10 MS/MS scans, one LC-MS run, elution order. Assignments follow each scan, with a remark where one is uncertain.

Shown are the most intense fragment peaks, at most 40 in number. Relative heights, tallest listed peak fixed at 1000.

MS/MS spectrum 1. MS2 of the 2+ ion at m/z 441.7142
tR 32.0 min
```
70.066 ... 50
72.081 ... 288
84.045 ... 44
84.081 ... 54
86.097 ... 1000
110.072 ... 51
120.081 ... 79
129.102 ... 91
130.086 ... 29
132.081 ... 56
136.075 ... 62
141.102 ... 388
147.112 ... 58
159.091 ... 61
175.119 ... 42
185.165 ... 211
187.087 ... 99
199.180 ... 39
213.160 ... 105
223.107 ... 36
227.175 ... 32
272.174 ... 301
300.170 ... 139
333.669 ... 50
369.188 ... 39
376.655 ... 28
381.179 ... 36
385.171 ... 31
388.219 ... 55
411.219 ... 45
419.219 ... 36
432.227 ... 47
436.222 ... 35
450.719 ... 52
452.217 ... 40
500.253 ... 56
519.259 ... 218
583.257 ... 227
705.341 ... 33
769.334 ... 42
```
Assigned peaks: y1 +K (147.112), y3 +SM(ox) (381.179), y4 +A (452.217), y5 +M (583.257), y6 +W (769.334), y6++ (385.171), b2 +LW (300.170), y1-H2O (129.102), y1-NH3 (130.086), y4-CH4SO (388.219), y5-CH4SO (519.259), y6-CH4SO (705.341), y6-NH3++ (376.655), a2 (272.174), imm K-NH3 (84.081), imm L/I (86.097), imm W (159.091)
Top hit: LWMASM(ox)K [90%]; else LWM(ox)ASMK [5%]
The peaks do not settle the modification site.
Neutral mass: 881.414 Da

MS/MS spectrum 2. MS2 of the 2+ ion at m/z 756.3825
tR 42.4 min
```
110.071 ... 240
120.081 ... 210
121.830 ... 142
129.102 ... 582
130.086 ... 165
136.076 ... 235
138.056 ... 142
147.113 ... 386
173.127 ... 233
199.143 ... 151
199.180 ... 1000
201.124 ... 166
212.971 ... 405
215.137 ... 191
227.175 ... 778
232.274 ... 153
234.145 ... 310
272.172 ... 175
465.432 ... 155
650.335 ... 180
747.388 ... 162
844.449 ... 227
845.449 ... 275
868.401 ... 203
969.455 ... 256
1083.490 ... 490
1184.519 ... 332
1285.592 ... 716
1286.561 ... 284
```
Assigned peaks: y1 +K (147.113), y2 +S (234.145), y6 (650.335), y7 +W(diox) (868.401), y8 +T (969.455), y9 +N (1083.490), y11 +TT (1285.592), b2 +IL (227.175), y1-H2O (129.102), y1-NH3 (130.086), a2 (199.180), precursor-H2O++ (747.388), internal LS-CO (173.127), internal LS (201.124), internal LT (215.137)
Top hit: ILTTNTW(diox)SSELSK [90%]
Neutral mass: 1510.750 Da

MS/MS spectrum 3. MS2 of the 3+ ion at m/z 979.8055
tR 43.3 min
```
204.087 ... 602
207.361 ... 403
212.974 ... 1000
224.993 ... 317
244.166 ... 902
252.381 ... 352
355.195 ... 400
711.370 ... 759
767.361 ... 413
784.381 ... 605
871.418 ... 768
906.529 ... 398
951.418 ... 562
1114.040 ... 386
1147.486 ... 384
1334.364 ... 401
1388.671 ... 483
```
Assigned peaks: y2 +PK (244.166), y7 (784.381), y8 +S (871.418), y10 +EM(ox) (1147.486), b8 (711.370), y3-H2O (355.195), y7-NH3 (767.361)
Top hit: LAAAQGQAPVEPTQDAGALEM(ox)SPQGEEPK selected as M+1 [55%]; else none of these [45%]
Neutral mass: 2936.395 Da (M+1 peak)

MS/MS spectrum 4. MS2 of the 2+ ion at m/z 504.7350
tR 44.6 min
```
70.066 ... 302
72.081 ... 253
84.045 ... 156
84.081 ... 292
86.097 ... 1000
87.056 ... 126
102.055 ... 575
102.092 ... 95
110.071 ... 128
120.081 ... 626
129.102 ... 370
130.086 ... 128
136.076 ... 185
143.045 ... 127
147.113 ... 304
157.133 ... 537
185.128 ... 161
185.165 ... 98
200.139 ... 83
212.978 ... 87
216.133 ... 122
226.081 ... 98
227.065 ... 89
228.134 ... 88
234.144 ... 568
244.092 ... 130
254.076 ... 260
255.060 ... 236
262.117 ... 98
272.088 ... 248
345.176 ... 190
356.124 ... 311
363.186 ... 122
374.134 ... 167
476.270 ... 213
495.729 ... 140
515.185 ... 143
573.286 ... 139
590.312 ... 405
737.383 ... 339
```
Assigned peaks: y1 +K (147.113), y2 +S (234.144), y3 +E (363.186), y4 +L (476.270), y5 +N (590.312), y6 +F (737.383), b1 +(fo)-N (143.045), b2 +E (272.088), y1-H2O (129.102), y1-NH3 (130.086), y2-H2O (216.133), y3-H2O (345.176), y5-NH3 (573.286), b2-H2O (254.076), b2-NH3 (255.060), b4-H2O (515.185), a2 (244.092), precursor-H2O++ (495.729), internal NL-CO (200.139), internal NL (228.134), internal FN (262.117), imm E-H2O (84.045), imm K-NH3 (84.081), imm L/I (86.097), imm N (87.056), imm E (102.055), imm F (120.081)
Top hit: (fo)-NEFNLESK [85%]; else none of these [15%]
Neutral mass: 1007.455 Da

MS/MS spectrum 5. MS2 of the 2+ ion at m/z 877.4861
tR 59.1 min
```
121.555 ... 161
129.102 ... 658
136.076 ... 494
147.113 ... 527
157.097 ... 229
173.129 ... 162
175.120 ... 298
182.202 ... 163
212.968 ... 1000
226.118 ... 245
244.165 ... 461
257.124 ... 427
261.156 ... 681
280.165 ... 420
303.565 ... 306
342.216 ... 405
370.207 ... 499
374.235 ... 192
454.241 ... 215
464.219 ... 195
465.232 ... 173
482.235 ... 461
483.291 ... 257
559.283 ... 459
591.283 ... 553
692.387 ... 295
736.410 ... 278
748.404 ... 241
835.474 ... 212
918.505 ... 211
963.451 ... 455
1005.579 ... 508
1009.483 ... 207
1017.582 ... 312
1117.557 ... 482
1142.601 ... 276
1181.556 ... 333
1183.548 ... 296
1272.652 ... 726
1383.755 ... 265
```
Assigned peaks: y1 +K (147.113), y2 +N (261.156), y3 +L (374.235), y6 +NFT (736.410), y7 +V (835.474), y9 +GL (1005.579), y12 +LQH (1383.755), y12++ (692.387), b4 (257.124), b5 +L (370.207), b6 +L (483.291), b8 +QH (748.404), b10 +GL (918.505), b11 +V (1017.582), y1-H2O (129.102), a5 (342.216)
Top hit: GAGALLQHGLVNFTLNK selected as M+1 [90%]
Neutral mass: 1752.958 Da (M+1 peak)

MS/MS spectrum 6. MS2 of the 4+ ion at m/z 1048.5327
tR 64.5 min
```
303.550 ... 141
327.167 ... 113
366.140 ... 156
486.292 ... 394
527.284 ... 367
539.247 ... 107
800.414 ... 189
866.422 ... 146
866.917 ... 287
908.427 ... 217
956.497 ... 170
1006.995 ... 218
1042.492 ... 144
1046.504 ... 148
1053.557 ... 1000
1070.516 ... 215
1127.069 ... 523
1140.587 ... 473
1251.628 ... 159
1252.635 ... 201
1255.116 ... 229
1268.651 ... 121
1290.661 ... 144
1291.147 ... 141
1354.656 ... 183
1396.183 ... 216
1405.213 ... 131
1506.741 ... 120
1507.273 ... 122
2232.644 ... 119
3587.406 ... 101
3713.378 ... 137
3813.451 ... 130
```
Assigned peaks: y4 (486.292), y7 +ENA (800.414), y9 +GV (956.497), y10 +P (1053.557), y10++ (527.284), y11 +S (1140.587), y12 +Q (1268.651), b15++ (908.427), b18++ +PVQ (1070.516), b19++ +L (1127.069), b24++ (1354.656), b28+++ (1046.504), y12-NH3 (1251.628), b25-H2O++ (1396.183), internal PSAA (327.167), y12-NH3 isotope (1252.635)
Top hit: DLWASKNENEETLERPVQLPSAAETLQSPGVENAPIEK selected as M+1 [90%]
Neutral mass: 4190.102 Da (M+1 peak)

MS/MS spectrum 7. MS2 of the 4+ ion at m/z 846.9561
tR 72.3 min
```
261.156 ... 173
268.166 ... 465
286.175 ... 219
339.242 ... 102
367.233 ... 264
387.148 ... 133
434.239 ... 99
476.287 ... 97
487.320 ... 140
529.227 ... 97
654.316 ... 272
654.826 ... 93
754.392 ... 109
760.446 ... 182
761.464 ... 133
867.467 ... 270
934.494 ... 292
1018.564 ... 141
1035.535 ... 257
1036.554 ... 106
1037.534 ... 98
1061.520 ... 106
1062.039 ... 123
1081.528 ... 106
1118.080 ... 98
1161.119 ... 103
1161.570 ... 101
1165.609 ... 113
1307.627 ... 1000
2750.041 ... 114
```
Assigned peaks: y2 +NK (261.156), y4 +LI (487.320), y7 +SSV (760.446), y8 +C(pam) (934.494), y9 +T (1035.535), b6 (754.392), b7 +I (867.467), b7++ (434.239), b19++ (1061.520), b20++ +L (1118.080), b21-H2O++ (1165.609)
Top hit: LKDHM(ox)LIPVSNSELEKVDGLLTC(pam)SSVLINK selected as M+2 [85%]; else none of these [15%]
Neutral mass: 3383.795 Da (M+2 peak)

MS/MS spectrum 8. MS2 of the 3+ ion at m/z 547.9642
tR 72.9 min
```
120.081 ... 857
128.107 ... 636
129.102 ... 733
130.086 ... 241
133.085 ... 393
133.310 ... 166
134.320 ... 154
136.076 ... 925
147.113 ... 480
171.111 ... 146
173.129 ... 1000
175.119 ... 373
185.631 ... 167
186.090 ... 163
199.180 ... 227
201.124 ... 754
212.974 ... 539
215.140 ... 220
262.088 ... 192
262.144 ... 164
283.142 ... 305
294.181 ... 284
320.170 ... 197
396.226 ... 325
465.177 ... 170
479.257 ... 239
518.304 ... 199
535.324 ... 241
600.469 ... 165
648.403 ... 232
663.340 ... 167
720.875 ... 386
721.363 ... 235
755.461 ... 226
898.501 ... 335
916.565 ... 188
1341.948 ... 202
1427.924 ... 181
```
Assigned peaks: y1 +K (147.113), y2 +F (294.181), y4 +QL (535.324), y5 +I (648.403), y7 +SY (898.501), y12++ (720.875), b2 +VT (201.124), y1-H2O (129.102), y1-NH3 (130.086), y4-NH3 (518.304), y11-H2O++ (663.340), a2 (173.129), internal PGQ (283.142), internal PGQL (396.226), imm F (120.081), imm Y (136.076)
Top hit: VTPGQLM(ox)SYIQLFK selected as M+1 [85%]; else VTP(ox)GQLMSYIQLFK selected as M+1 [5%]
The peaks do not settle the modification site.
Neutral mass: 1640.871 Da (M+1 peak)

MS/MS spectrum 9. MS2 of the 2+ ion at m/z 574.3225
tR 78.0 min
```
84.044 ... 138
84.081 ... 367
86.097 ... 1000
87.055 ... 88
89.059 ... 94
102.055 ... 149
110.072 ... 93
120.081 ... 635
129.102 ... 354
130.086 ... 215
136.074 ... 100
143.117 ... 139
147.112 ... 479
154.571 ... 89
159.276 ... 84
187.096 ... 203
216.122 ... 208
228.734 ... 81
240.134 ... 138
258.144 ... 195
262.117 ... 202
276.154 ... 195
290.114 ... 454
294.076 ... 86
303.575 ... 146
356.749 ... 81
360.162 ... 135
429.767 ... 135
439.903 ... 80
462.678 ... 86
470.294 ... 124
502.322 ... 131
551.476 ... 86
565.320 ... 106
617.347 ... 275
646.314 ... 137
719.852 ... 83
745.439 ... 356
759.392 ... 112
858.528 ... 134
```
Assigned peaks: y1 +K (147.112), y2 +E (276.154), y4 +LL (502.322), y5 +D (617.347), y6 +K (745.439), y7 +L (858.528), y7++ (429.767), b2 +(fo)-NF (290.114), b5 +LKD (646.314), b6 +L (759.392), y1-H2O (129.102), y1-NH3 (130.086), y2-H2O (258.144), a2 (262.117), precursor-H2O++ (565.320), internal LKDL (470.294), imm E-H2O (84.044), imm K-NH3 (84.081), imm L/I (86.097), imm N (87.055), imm E (102.055), imm F (120.081)
Top hit: (fo)-NFLKDLLEK [85%]; else none of these [15%]
Neutral mass: 1146.630 Da

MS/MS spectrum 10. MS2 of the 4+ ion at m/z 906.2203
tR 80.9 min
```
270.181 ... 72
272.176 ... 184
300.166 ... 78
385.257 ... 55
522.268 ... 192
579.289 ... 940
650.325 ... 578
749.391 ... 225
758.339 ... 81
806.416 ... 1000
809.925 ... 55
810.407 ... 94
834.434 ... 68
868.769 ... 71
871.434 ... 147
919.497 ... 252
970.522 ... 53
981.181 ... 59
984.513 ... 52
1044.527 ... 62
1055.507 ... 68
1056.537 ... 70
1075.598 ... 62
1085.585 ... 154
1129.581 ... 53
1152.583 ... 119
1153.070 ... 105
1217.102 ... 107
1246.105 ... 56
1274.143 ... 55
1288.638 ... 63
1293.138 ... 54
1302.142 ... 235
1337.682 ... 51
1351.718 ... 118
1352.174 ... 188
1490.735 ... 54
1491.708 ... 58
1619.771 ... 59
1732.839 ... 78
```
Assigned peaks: y4 (522.268), y5 +G (579.289), y6 +A (650.325), y7 +V (749.391), y8 +G (806.416), y9 +L (919.497), y11 +GV (1075.598), b2 +WI (300.166), b6 (758.339), b7 +I (871.434), b9 +KG (1056.537), b13 (1490.735), b14 +E (1619.771), b15 +I (1732.839), b18++ +KNI (1044.527), b20++ +TD (1152.583), b21++ +E (1217.102), b23++ +LG (1302.142), y24-H2O++ (1274.143), b23-H2O++ (1293.138), a2 (272.176), internal LGV (270.181)
Top hit: WIEEEAIKGGYDVEIKNITDELGVLGVAGPYSR selected as M+1 [95%]
Neutral mass: 3620.852 Da (M+1 peak)

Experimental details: Material from Bos taurus was analysed. Sample conditions: strain: German Holstein; material: kidney cortex and medulla; medium: total mixed ration, 15% crude protein. The enzyme used for digestion was trypsin. MS used: Q Exactive HF.